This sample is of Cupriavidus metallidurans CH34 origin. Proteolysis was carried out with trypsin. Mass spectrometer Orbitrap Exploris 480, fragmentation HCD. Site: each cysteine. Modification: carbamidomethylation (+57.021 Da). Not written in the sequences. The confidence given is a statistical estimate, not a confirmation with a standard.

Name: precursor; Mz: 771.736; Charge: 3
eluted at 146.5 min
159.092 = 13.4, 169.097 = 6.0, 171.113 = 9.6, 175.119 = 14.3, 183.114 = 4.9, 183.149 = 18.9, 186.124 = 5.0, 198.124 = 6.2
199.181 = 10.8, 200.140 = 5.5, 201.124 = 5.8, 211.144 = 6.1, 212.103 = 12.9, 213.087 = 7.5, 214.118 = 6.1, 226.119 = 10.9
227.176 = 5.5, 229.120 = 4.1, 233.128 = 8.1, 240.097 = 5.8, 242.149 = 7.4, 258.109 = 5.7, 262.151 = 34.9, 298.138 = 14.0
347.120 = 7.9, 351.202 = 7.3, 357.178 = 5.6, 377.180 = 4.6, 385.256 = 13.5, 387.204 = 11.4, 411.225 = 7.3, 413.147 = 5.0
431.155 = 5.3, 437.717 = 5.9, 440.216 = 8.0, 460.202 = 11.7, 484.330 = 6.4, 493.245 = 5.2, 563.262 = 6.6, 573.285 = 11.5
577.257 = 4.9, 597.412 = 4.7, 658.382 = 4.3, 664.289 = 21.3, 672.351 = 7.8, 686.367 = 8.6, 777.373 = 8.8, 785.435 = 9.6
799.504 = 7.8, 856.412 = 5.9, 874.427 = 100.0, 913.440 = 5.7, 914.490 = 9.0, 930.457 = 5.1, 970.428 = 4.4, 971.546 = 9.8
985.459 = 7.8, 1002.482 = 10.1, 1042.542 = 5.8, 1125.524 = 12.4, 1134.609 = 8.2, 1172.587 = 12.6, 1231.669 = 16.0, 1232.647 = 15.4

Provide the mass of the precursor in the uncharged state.
2312.186 Da, obtained as 3 × (m/z − 1.00728).

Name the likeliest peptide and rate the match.
* LLCWIVEQVGLQPLSAEDSR (very high, 99%)

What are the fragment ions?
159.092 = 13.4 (imm W), 169.097 = 6.0 (n/a), 171.113 = 9.6 (internal-GL), 175.119 = 14.3 (y1), 183.114 = 4.9 (internal-LS-H2O), 183.149 = 18.9 (internal-PL-CO), 186.124 = 5.0 (n/a), 198.124 = 6.2 (internal-QP-CO)
199.181 = 10.8 (a2), 200.140 = 5.5 (n/a), 201.124 = 5.8 (internal-LS), 211.144 = 6.1 (internal-PL), 212.103 = 12.9 (n/a), 213.087 = 7.5 (n/a), 214.118 = 6.1 (n/a), 226.119 = 10.9 (internal-QP)
227.176 = 5.5 (b2), 229.120 = 4.1 (internal-VE), 233.128 = 8.1 (n/a), 240.097 = 5.8 (internal-EQ-H2O), 242.149 = 7.4 (internal-LQ), 258.109 = 5.7 (internal-EQ), 262.151 = 34.9 (y2), 298.138 = 14.0 (n/a)
347.120 = 7.9 (n/a), 351.202 = 7.3 (n/a), 357.178 = 5.6 (internal-VEQ), 377.180 = 4.6 (y3), 385.256 = 13.5 (n/a), 387.204 = 11.4 (b3), 411.225 = 7.3 (n/a), 413.147 = 5.0 (n/a)
431.155 = 5.3 (n/a), 437.717 = 5.9 (y8 2+), 440.216 = 8.0 (n/a), 460.202 = 11.7 (internal-LCW), 484.330 = 6.4 (n/a), 493.245 = 5.2 (n/a), 563.262 = 6.6 (n/a), 573.285 = 11.5 (b4)
577.257 = 4.9 (y5), 597.412 = 4.7 (n/a), 658.382 = 4.3 (n/a), 664.289 = 21.3 (y6), 672.351 = 7.8 (n/a), 686.367 = 8.6 (b5), 777.373 = 8.8 (y7), 785.435 = 9.6 (b6)
799.504 = 7.8 (n/a), 856.412 = 5.9 (y8-H2O), 874.427 = 100.0 (y8), 913.440 = 5.7 (n/a), 914.490 = 9.0 (b7), 930.457 = 5.1 (n/a), 970.428 = 4.4 (n/a), 971.546 = 9.8 (n/a)
985.459 = 7.8 (y9-NH3), 1002.482 = 10.1 (y9), 1042.542 = 5.8 (b8), 1125.524 = 12.4 (n/a), 1134.609 = 8.2 (n/a), 1172.587 = 12.6 (y11), 1231.669 = 16.0 (n/a), 1232.647 = 15.4 (n/a)
Probable second peptide in the scan: EDWELPAELPYGDTTLVPLR/3 at m/z 772.06, with y3 at 385.256, b3 at 431.155, y5 at 597.412, y7 at 799.504, y9 at 971.546, y10 at 1134.609, y11 at 1231.669